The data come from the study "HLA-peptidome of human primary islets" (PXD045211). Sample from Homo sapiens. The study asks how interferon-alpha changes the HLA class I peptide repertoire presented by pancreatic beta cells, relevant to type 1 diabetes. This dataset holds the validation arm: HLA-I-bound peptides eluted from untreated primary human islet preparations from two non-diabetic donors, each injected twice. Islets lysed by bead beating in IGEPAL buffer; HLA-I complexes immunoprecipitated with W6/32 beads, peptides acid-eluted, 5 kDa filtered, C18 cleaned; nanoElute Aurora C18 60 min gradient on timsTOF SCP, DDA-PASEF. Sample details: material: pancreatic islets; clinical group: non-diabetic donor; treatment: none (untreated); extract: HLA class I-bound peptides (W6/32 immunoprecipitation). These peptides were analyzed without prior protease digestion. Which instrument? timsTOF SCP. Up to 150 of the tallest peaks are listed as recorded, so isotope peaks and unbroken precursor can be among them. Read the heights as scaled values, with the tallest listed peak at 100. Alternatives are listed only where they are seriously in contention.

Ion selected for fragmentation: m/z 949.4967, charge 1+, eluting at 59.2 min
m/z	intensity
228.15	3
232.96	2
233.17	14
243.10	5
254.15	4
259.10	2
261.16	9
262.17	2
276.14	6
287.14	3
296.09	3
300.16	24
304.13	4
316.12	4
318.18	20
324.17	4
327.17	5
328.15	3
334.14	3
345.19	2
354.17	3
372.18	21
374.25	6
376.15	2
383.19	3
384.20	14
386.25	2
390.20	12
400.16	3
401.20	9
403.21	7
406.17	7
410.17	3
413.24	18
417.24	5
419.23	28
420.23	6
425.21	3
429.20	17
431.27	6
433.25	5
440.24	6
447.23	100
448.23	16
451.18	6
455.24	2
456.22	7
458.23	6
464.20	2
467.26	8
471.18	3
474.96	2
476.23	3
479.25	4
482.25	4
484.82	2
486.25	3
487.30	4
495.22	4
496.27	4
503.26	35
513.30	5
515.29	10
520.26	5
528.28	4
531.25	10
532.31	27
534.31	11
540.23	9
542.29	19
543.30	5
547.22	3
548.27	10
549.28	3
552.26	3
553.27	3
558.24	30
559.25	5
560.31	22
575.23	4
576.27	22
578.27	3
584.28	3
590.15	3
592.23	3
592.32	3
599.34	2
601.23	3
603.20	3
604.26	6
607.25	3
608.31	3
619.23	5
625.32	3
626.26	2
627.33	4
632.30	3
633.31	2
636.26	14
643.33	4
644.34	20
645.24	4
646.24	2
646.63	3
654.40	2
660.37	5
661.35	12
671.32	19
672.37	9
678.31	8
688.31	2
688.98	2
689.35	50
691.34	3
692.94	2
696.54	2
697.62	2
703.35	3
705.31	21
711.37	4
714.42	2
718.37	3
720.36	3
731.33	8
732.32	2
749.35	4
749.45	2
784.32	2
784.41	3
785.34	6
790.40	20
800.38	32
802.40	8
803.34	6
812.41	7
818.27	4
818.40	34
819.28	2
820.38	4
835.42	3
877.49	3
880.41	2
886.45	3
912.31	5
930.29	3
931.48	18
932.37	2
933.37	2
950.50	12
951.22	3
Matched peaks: 390.20 (y3), 503.26 (y4), 632.30 (y5), 802.40 (y7), 261.16 (b2), 318.18 (b3), 447.23 (b4), 560.31 (b5), 689.35 (b6), 818.40 (b7), 372.18 (y3-H2O), 784.41 (y7-H2O), 429.20 (b4-H2O), 542.29 (b5-H2O), 671.32 (b6-H2O), 800.38 (b7-H2O), 233.17 (a2), 419.23 (a4), 532.31 (a5), 790.40 (a7), 931.48 (p-H2O), 300.16 (LGE internal), 413.24 (LGEI internal), 262.17 (b2 iso1), 420.23 (a4 iso1), 448.23 (b4 iso1), 543.30 (b5-H2O iso1), 633.31 (y5 iso1)
Proposed peptide: FLGEIEEI 50%; or FLGELEEI 50%
Precursor neutral mass: 948.489 Da